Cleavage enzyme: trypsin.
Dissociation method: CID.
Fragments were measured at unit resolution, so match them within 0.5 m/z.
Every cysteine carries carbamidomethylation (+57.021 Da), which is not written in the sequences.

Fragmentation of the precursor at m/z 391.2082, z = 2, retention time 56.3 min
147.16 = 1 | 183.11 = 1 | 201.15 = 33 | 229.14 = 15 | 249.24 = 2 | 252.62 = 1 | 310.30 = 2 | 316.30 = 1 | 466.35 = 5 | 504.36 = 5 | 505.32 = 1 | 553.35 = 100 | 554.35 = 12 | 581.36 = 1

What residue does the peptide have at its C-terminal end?
Residue: lysine (K).

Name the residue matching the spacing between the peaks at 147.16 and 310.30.
The gap amounts to 163.14; the matching residue is tyrosine (Y) at residue mass 163.06.

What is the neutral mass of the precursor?
780.402 Da, found by subtracting 1.00728 from the m/z and multiplying the difference by 2.

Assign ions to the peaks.
y(1) +K (147.16) | y(2) +Y (310.30) | y(4) +GV (466.35) | y(5) +S (553.35) | b(2) +DI (229.14) | a(2) (201.15) | y(5) iso1 (554.35)

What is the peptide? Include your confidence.
DISGVYK (0.95)

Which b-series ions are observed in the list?
b2.

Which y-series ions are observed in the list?
y1, y2, y4 and y5.

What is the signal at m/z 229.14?
m/z 229.14 is b(2): the first 2 residues (DI), charge 1+.

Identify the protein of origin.
Lipid/polyisoprenoid-binding YceI-like domain-containing protein (B9G79_06610, A0A1Z3N771, Bdellovibrio bacteriovorus), residues 111 to 117.